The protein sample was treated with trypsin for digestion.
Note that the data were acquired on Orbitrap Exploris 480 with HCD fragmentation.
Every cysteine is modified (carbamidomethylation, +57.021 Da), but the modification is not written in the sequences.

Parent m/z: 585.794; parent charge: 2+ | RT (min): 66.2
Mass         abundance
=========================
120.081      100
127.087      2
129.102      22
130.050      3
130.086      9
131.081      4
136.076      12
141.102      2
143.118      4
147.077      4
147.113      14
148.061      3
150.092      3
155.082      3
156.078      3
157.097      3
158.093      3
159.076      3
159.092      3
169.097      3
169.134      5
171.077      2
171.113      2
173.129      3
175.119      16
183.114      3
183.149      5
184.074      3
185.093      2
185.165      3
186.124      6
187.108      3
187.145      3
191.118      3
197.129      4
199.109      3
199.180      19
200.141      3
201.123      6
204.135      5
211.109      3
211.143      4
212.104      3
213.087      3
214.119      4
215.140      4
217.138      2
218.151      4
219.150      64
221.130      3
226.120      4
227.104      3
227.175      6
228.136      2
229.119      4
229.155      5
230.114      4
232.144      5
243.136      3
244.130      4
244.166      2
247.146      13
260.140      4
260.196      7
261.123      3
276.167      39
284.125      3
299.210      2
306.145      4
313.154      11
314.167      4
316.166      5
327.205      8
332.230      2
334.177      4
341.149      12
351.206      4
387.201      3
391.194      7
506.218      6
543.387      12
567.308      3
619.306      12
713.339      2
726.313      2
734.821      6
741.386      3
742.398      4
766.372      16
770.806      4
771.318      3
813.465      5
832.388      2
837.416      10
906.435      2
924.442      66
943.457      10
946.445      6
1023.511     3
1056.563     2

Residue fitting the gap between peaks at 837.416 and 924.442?
They sit 87.026 apart, and that matches serine (S) (residue mass 87.032).

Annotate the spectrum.
175.119 is y1 +R; 276.167 is y2 +T; 391.194 is y3 +D; 506.218 is y4 +D; 619.306 is y5 +L; 766.372 is y6 +F; 837.416 is y7 +A; 924.442 is y8 +S; 1023.511 is y9 +V; 247.146 is b2 +FV; 334.177 is b3 +S; 158.093 is y1-NH3; 906.435 is y8-H2O; 316.166 is b3-H2O; 387.201 is b4-H2O; 219.150 is a2; 131.081 is int(SA-CO); 159.076 is int(SA); 169.097 is int(VS-H2O); 187.108 is int(VS); 201.123 is int(LD-CO); 229.119 is int(LD); 306.145 is int(SAF); 120.081 is immonium F

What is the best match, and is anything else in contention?
FVSAFLDDTR (0.99)

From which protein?
chitin synthase (SEPCBS119000_006258, A0ABP0E223, Sporothrix epigloea), residues 1429 to 1438 (other genes whose proteins hold it: 1).